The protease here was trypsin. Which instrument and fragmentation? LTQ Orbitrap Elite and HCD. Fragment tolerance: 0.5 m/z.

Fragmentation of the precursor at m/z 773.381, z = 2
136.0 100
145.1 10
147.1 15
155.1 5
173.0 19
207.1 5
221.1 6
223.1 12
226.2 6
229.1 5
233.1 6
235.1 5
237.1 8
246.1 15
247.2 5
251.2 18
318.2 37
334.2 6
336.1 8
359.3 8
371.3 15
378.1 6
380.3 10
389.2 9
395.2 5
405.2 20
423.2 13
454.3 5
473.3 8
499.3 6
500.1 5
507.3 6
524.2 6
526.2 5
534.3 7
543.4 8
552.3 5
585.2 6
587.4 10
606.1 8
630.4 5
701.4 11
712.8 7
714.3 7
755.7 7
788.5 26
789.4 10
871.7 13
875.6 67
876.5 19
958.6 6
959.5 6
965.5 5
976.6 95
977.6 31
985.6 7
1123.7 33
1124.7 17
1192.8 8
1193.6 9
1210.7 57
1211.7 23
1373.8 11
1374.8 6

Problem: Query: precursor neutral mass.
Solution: (m/z − 1.00728) × 2 = 1544.747 Da.

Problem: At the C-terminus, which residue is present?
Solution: Lysine (K).

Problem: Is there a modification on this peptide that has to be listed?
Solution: No modifications to list.

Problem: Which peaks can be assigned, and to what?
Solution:
* 147.1 = y1
* 246.1 = y2
* 359.3 = y3
* 473.3 = y4
* 587.4 = y5
* 701.4 = y6
* 788.5 = y7
* 875.6 = y8
* 976.6 = y9
* 1123.7 = y10
* 1210.7 = y11
* 606.1 = y11++
* 1373.8 = y12
* 173.0 = b2
* 336.1 = b3
* 423.2 = b4
* 959.5 = b9
* 229.1 = y2-NH3
* 958.6 = y9-H2O
* 1192.8 = y11-H2O
* 1193.6 = y11-NH3
* 155.1 = b2-H2O
* 318.2 = b3-H2O
* 405.2 = b4-H2O
* 552.3 = b5-H2O
* 145.1 = a2
* 136.0 = imm(Y)
* 789.4 = y7 isotope
* 876.5 = y8 isotope
* 977.6 = y9 isotope
* 1124.7 = y10 isotope
* 1211.7 = y11 isotope
* 1374.8 = y12 isotope

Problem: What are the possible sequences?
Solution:
- ATYSFTSSNNNIVK: 99%

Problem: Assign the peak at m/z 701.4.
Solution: Ion: y6. m/z: 701.4. Corresponds to the last 6 residues (NNNIVK), charge 1+.